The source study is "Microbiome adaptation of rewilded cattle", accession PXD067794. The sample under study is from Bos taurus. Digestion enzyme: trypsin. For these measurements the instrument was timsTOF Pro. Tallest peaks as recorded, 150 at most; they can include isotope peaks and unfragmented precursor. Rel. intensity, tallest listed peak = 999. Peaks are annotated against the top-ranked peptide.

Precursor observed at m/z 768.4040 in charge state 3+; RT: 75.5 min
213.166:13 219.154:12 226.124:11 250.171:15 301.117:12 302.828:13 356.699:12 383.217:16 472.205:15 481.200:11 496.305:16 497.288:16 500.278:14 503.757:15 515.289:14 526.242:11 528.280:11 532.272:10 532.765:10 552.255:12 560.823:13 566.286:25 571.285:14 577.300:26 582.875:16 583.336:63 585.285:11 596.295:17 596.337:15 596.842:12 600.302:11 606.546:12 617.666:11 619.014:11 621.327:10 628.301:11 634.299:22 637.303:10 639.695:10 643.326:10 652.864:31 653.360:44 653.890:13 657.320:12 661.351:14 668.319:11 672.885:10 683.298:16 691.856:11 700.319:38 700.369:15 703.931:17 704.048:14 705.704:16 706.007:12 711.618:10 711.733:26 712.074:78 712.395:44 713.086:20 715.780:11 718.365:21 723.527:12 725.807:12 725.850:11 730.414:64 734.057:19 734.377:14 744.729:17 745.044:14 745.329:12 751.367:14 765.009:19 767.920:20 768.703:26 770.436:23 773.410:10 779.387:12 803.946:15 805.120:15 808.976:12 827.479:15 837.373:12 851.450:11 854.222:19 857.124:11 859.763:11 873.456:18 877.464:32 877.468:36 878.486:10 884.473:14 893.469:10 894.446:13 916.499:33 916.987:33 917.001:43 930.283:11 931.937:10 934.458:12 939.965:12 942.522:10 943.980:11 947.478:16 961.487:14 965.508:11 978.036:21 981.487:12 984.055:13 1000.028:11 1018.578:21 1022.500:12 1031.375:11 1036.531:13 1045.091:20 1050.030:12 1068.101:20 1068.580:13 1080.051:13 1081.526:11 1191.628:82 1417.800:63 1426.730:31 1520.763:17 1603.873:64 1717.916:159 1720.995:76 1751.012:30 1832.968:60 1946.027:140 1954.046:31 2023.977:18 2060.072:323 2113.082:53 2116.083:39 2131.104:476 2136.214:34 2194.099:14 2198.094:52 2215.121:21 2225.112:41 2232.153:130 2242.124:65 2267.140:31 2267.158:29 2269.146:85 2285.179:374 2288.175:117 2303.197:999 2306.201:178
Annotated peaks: 2303.20: precursor+, 2131.10: y18+, 2060.07: y17+, 1946.03: y16+, 2232.15: y19+, 1191.63: y10+, 1603.87: y13+, 583.34: y5+, 1417.80: y12+, 2113.08: y18-H2O+, 653.36: y11++ isotope, 712.40: y6-H2O+, 917.00: y15++ isotope, 700.32: b7+, 877.47: y7+, 916.50: y15++, 652.86: y11++, 1426.73: b13+, 2215.12: y19-NH3+, 496.31: y4+, 383.22: y3+, 683.30: b7-NH3+, 503.76: y8++, 981.49: b9-H2O+, 356.70: y6-H2O++, 528.28: int. LDWL, 851.45: y14-NH3++, 532.27: y9++
Plausible peptides:
* ATANNLDWLLKGEFFSLAHR - confident, 99%
PTMs: none
Molecular formula: C106H159N29O29
Cleavages seen: 15 of 19
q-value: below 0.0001
Source protein: Bactericidal permeability-increasing protein (BPI, P17453)
Protein positions: 241-260
Precursor neutral mass: 2302.190 Da
Residues the ladder does not order: L6-D7, A18-R20